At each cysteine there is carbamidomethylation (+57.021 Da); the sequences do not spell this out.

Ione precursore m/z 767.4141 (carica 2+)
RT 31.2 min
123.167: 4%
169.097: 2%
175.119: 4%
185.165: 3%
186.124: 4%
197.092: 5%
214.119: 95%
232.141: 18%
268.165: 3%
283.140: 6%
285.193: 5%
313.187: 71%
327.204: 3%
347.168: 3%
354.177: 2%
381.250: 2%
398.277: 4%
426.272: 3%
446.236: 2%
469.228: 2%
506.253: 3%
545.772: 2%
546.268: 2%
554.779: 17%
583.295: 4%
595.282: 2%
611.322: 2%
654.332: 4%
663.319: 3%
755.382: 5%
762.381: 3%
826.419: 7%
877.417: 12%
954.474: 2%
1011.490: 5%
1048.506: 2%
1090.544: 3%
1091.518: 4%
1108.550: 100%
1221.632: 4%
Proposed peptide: VNVIPGQATAHVDGR
Conf.: very strong
Mods: none
Calculated monoisotopic mass: 1532.8059 Da
Precursor mass error: +5.0 ppm
Matched intensity: 92%
From protein: M20/M25/M40 family metallo-hydrolase (OGH68_07065, A0ABY6I5I4)
Protein positions: 305-319
Annotation:
  175.12 y1
  186.12 a2
  197.09 b2-NH3
  214.12 b2
  232.14 y2
  268.17 internal IPG
  283.14 internal PGQ
  285.19 a3
  313.19 b3
  327.20 internal NVI
  347.17 y3
  354.18 internal PGQA
  398.28 a4
  426.27 b4
  446.24 y4
  469.23 y9-NH3++
  506.25 y10++
  545.77 y11-H2O++
  546.27 y11-NH3++
  554.78 y11++
  583.30 y5
  611.32 y12++
  654.33 y6
  755.38 y7
  826.42 y8
  954.47 y9
  1011.49 y10
  1090.54 y11-H2O
  1091.52 y11-NH3
  1108.55 y11
  1221.63 y12

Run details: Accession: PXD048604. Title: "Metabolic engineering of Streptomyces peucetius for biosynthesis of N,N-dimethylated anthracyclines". The sample analysed here came from Streptomyces peucetius subsp. caesius. The protein sample was treated with trypsin for digestion. Note that the data were acquired on Q Exactive HF with HCD fragmentation.